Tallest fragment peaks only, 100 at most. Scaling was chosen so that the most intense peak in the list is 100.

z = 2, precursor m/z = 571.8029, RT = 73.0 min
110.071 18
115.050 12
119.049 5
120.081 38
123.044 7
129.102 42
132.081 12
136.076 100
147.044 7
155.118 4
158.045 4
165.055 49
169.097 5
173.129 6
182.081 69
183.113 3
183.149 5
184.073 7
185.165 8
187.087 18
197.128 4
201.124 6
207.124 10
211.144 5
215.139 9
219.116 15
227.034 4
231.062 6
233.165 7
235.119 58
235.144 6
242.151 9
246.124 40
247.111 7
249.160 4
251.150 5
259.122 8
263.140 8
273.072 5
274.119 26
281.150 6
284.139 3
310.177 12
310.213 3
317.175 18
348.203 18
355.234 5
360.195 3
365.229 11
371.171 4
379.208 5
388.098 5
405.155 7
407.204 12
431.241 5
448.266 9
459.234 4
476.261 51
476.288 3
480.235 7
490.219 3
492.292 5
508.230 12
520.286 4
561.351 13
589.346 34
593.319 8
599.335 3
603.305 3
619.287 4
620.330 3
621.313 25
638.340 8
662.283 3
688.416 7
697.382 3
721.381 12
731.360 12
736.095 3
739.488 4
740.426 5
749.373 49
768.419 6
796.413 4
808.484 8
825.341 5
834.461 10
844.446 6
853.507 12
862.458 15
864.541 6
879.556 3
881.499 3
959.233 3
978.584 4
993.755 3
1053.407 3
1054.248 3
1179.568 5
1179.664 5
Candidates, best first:
1. SWPHIQLVY (confidence 50%)
2. SWPHLQLVY (confidence 50%)
Mass alone cannot separate the I and L versions.
Interpreted peaks for the leading candidate:
  182.081 y1
  281.150 y2
  274.119 b2
  371.171 b3
  508.230 b4
  621.313 b5
  749.373 b6
  862.458 b7
  263.140 y2-H2O
  490.219 b4-H2O
  603.305 b5-H2O
  731.360 b6-H2O
  844.446 b7-H2O
  246.124 a2
  480.235 a4
  593.319 a5
  721.381 a6
  834.461 a7
  348.203 int. PHI
  355.234 int. IQL
  379.208 int. HIQ
  476.261 int. PHIQ
  492.292 int. HIQL
  589.346 int. PHIQL
  688.416 int. PHIQLV
  110.071 Imm-H
  136.076 Imm-Y

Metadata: Material from Homo sapiens was analysed. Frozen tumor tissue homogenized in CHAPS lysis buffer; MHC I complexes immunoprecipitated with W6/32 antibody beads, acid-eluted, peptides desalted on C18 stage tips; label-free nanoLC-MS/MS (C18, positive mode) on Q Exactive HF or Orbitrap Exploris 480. Conditions of this sample: material: lung tumor tissue; clinical group: non-small cell lung carcinoma; extract: MHC class I immunoprecipitation (W6/32), eluted peptides. Enzyme field: none; sample not digested.